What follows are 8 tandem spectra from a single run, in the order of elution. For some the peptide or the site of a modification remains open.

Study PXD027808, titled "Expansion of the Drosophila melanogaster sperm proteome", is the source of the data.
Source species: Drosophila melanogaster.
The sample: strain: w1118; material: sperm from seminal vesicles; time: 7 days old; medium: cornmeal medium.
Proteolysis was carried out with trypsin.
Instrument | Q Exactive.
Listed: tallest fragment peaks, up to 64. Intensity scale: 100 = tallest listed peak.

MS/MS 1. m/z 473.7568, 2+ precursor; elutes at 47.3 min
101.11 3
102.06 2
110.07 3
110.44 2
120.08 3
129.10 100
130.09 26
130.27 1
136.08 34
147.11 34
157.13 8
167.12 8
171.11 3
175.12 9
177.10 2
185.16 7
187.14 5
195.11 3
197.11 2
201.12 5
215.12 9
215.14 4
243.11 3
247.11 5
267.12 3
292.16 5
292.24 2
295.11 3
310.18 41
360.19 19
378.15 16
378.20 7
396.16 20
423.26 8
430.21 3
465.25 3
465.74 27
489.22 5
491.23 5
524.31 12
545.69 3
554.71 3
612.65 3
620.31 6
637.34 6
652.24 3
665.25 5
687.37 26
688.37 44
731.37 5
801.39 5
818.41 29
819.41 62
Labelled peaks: a1+ at 101.11 | y1-H2O+ at 129.10 | y1-NH3+ at 130.09 | Imm-Y at 136.08 | y1+ at 147.11 | b2-NH3+ at 243.11 | y2-H2O+ at 292.16 | y2+ at 310.18 | int MYT-H2O at 378.15 | int MYT at 396.16 | y3+ at 423.26 | precursor-NH3++ at 465.25 | y4+ at 524.31 | b5-NH3+ at 620.31 | b5+ at 637.34 | y5+ at 687.37 | y6-NH3+ at 801.39 | y6+ at 818.41
Putative IDs:
- KMYTLYK: firm, 99%
Calculated monoisotopic mass: 945.4994 Da
Precursor neutral mass: 945.499 Da
Order taken from the database: none

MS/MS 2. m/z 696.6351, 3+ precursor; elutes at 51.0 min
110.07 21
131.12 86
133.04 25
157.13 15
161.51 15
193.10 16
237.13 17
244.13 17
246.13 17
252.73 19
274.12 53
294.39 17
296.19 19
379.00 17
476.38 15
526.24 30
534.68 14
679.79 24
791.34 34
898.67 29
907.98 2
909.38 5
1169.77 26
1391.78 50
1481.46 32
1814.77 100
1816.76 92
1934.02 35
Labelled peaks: Imm-H at 110.07 | Imm-C(cam) at 133.04 | a2+ at 246.13 | b2+ at 274.12 | y4+ at 526.24 | y13-NH3++ at 791.34 | y15+ at 1814.77
Putative IDs:
- LC(cam)SEQLSSQNHYDYGMR: tentative, 60%
Precursor neutral mass: 2086.883 Da

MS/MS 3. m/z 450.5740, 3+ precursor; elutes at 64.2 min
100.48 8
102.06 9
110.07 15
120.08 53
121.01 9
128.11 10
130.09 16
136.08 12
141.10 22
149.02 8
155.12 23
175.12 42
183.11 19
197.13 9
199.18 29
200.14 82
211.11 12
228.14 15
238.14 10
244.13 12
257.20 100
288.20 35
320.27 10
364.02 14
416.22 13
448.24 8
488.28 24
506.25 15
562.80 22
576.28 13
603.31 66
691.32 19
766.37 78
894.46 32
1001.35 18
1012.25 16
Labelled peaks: Imm-E at 102.06 | Imm-Y at 136.08 | y1+ at 175.12 | a2+ at 200.14 | b2-NH3+ at 211.11 | b2+ at 228.14 | int DK at 244.13 | y2+ at 288.20 | y4+ at 488.28 | y5+ at 603.31 | y6+ at 766.37 | y7+ at 894.46
Putative IDs:
- NLIDKYDAELR: firm, 99%
Calculated monoisotopic mass: 1348.6987 Da
Precursor neutral mass: 1348.700 Da
Order taken from the database: N1-L2, I3-D4, A8-E9

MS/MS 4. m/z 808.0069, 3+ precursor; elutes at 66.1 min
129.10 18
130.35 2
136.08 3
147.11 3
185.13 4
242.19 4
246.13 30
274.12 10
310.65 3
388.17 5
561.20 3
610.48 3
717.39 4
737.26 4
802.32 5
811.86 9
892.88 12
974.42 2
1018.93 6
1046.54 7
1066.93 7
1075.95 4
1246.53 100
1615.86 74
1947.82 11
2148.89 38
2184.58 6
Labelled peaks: Imm-Y at 136.08 | a2+ at 246.13 | b2+ at 274.12 | b3+ at 388.17 | y4-NH3+ at 561.20 | precursor-NH3+++ at 802.32 | y14++ at 892.88 | y15++ at 974.42 | y10+ at 1246.53 | y15+ at 1947.82 | y17+ at 2148.89
Putative IDs:
- C(cam)LNSYYIFDPNGRDENC(cam)ER: good, 90%
Calculated monoisotopic mass: 2421.0114 Da
Precursor neutral mass: 2420.999 Da
Order taken from the database: C1-L2, Y6-D9, P10-R19

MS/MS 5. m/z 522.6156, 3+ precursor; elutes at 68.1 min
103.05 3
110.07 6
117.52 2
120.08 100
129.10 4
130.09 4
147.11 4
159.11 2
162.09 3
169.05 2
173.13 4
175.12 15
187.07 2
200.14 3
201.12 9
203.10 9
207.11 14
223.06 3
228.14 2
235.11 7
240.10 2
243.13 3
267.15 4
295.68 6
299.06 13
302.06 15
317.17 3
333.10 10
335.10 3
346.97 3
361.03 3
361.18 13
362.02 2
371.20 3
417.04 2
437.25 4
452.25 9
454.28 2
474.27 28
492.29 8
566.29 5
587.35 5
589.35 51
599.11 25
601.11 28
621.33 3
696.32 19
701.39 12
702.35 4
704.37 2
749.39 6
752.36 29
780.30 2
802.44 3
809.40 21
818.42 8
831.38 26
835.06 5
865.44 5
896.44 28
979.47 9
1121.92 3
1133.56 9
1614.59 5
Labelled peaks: Imm-H at 110.07 | y1+ at 175.12 | y3+ at 361.18 | b4+ at 437.25 | y4+ at 474.27 | b5+ at 566.29 | y5+ at 587.35 | y6+ at 701.39 | b7+ at 752.36 | b8+ at 865.44 | b9+ at 979.47
Putative IDs:
- HSLVEADINILGER: firm, 99%
Calculated monoisotopic mass: 1564.8209 Da
Precursor neutral mass: 1564.825 Da
Order taken from the database: H1-V4, A6-D7, G12-E13
Probably co-isolated: FSLEDFSAK [z=2] - y1+ at 147.11 | b2+ at 235.11 | y4+ at 452.25 | y6+ at 696.32 | y7+ at 809.40 | y8+ at 896.44

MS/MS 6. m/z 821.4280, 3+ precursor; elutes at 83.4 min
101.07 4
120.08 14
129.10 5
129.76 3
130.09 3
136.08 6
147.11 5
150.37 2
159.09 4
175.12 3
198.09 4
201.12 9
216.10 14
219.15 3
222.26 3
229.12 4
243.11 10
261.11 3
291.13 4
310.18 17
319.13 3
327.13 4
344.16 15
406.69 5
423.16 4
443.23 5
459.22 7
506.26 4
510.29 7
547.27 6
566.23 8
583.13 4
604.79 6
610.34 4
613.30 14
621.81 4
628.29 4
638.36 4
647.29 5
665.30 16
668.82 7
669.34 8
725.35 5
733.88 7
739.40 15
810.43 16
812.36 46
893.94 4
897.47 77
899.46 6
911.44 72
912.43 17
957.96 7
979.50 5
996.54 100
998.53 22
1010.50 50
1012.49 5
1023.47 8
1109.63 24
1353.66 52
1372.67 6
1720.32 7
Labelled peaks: a2+ at 101.07 | Imm-F at 120.08 | y1-H2O+ at 129.10 | y1-NH3+ at 130.09 | Imm-Y at 136.08 | y1+ at 147.11 | int TN-H2O at 198.09 | int VT at 201.12 | int TN at 216.10 | int NQ at 243.11 | y2+ at 310.18 | int TNQ at 344.16 | b8++ at 406.69 | y4+ at 510.29 | b11-H2O++ at 547.27 | b6+ at 566.23 | b12-NH3++ at 604.79 | y11-H2O++ at 610.34 | b12++ at 613.30 | y5+ at 638.36 | b7-H2O+ at 647.29 | b7+ at 665.30 | b13-NH3++ at 668.82 | b14-NH3++ at 725.35 | b14++ at 733.88 | y6+ at 739.40 | y7+ at 810.43 | b8+ at 812.36 | y8+ at 897.47 | b9+ at 911.44 | y9-NH3+ at 979.50 | y9+ at 996.54 | b10+ at 1010.50 | y10+ at 1109.63 | b13+ at 1353.66
Putative IDs:
- AGHGQDVFVVTNQIVSATQSIYK: firm, 99%
Calculated monoisotopic mass: 2461.2601 Da
Precursor neutral mass: 2461.262 Da
Order taken from the database: A1-D6, T11-N12, S20-I21

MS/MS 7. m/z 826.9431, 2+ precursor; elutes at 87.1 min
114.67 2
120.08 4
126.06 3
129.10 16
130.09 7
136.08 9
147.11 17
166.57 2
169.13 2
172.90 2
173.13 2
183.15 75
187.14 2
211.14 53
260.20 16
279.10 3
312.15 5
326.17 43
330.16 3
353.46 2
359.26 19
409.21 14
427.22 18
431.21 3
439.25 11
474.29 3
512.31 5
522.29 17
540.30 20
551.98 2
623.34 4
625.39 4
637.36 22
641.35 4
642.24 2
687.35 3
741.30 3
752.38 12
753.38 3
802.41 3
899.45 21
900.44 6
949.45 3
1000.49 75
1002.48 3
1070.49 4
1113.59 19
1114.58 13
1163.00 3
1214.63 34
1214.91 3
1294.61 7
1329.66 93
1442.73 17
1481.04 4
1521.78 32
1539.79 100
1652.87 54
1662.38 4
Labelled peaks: Imm-F at 120.08 | y1-H2O+ at 129.10 | y1-NH3+ at 130.09 | Imm-Y at 136.08 | y1+ at 147.11 | a2+ at 183.15 | b2+ at 211.14 | y2+ at 260.20 | int DY at 279.10 | int IDT-H2O at 312.15 | int PID at 326.17 | int IDT at 330.16 | y3+ at 359.26 | int PIDT at 427.22 | int DTLT at 431.21 | b4+ at 439.25 | y4+ at 474.29 | a5+ at 512.31 | b5-H2O+ at 522.29 | b5+ at 540.30 | y5+ at 637.36 | int PIDTLT at 641.35 | y6+ at 752.38 | y7+ at 899.45 | y8+ at 1000.49 | y9+ at 1113.59 | y10+ at 1214.63 | b11+ at 1294.61 | y11+ at 1329.66 | y12+ at 1442.73 | y13-H2O+ at 1521.78 | y13+ at 1539.79 | precursor+ at 1652.87
Putative IDs:
- IPIDTLTFDYDVLK: firm, 99%
Calculated monoisotopic mass: 1651.8709 Da
Precursor neutral mass: 1651.872 Da
Order taken from the database: none

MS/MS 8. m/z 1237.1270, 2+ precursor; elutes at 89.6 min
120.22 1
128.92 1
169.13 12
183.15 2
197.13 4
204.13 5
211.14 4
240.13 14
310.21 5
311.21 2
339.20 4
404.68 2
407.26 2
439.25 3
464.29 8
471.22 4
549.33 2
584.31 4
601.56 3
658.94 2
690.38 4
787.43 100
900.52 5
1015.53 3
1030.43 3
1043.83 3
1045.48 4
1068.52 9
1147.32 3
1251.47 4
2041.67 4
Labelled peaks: int PV-CO at 169.13 | int PL-CO at 183.15 | int PV at 197.13 | y2+ at 204.13 | int PL at 211.14 | b3+ at 240.13 | int VPL at 310.21 | a4+ at 311.21 | b4+ at 339.20 | int PLVE at 439.25 | y4+ at 464.29 | int PPEF at 471.22 | b6+ at 549.33 | int PPEFI at 584.31 | y6+ at 690.38 | y7+ at 787.43 | y8+ at 900.52 | y9+ at 1015.53
Putative IDs:
- AAPVPLVEEM(ox)ELYDIPPEFIGK: good, 90%
Calculated monoisotopic mass: 2472.2498 Da
Precursor neutral mass: 2472.239 Da
Order taken from the database: A1-P3, P5-L6, V7-Y13, P17-E18, F19-I20, G21-K22